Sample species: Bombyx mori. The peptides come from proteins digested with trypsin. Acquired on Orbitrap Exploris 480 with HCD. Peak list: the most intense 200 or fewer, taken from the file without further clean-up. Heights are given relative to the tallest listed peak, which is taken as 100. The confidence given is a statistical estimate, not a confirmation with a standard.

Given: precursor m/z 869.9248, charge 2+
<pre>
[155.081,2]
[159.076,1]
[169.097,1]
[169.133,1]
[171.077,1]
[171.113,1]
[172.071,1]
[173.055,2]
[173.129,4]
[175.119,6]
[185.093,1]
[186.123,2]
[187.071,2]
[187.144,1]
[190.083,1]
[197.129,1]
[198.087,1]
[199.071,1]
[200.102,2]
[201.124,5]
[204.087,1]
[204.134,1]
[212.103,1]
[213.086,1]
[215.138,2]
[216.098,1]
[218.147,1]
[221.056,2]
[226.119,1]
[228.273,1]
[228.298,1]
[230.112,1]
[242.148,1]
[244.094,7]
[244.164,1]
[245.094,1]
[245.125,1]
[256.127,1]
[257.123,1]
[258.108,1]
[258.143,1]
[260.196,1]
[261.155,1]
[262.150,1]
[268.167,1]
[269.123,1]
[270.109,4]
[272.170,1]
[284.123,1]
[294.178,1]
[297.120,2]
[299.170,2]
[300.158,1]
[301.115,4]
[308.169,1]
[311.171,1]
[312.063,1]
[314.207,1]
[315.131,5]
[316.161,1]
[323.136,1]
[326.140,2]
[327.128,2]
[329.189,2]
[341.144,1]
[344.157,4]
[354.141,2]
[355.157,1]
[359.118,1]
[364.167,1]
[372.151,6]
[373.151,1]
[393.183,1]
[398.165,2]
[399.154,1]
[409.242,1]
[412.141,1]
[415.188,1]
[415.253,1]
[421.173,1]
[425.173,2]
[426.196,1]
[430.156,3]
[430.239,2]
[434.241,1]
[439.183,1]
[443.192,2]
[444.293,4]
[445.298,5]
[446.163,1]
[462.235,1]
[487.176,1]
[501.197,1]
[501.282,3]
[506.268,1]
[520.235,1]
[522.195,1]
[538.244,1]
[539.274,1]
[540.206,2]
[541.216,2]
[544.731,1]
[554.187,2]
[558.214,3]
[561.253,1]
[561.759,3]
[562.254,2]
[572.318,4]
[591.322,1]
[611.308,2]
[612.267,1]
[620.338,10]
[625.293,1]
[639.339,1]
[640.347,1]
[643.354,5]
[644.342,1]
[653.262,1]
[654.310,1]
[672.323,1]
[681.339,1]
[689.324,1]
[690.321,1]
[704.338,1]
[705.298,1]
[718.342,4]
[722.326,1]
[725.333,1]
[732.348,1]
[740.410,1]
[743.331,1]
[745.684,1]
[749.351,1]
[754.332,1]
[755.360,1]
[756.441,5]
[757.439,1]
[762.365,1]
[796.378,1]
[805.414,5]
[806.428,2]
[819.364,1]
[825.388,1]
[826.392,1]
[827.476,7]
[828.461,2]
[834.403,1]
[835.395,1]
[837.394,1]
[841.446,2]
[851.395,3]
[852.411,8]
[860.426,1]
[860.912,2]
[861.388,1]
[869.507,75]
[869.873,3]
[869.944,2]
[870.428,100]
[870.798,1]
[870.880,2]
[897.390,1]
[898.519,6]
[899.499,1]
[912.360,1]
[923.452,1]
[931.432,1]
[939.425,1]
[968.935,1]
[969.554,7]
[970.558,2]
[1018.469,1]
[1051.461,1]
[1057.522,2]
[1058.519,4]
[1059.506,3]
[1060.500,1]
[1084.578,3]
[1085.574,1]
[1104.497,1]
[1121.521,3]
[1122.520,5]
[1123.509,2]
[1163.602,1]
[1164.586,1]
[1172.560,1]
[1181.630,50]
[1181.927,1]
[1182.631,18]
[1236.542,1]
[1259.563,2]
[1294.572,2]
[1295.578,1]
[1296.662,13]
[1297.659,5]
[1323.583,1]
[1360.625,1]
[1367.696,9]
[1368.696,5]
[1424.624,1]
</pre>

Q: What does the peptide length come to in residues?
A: Number of residues: 20.

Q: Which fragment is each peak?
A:
175.119,y1
272.170,y2
329.189,y3
430.239,y4
501.282,y5
572.318,y6
643.354,y7
756.441,y8
827.476,y9
898.519,y10
969.554,y11
1084.578,y12
1181.630,y13
591.322,y13²⁺
1296.662,y14
1367.696,y15
244.094,b3
301.115,b4
372.151,b5
443.192,b6
558.214,b7
912.360,b11
1163.602,y13-H2O
1164.586,y13-NH3
354.141,b5-H2O
425.173,b6-H2O
540.206,b7-H2O
216.098,a3
344.157,a5
860.912,p-H2O²⁺
155.081,internal-GP
159.076,internal-TG
173.055,internal-DG
185.093,internal-DP-CO
187.071,internal-AD
200.102,internal-GAA
213.086,internal-DP
258.108,internal-AAD
284.123,internal-ADP
315.131,internal-ADGA
399.154,internal-ADPD
373.151,b5 13C
757.439,y8 13C
970.558,y11 13C
1085.574,y12 13C
1182.631,y13 13C
1297.659,y14 13C
1368.696,y15 13C

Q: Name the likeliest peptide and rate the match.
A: GADGAADPDAAALAAATGPR (firm)

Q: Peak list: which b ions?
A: b3, b4, b5, b6, b7 and b11.

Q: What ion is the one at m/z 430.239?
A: For m/z 430.239, the assignment is y4: the last 4 residues (TGPR), charge 1+.

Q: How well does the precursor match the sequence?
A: We calculate m/z 869.9214, so the error is +3.9 ppm.

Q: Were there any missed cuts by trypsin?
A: No site was missed.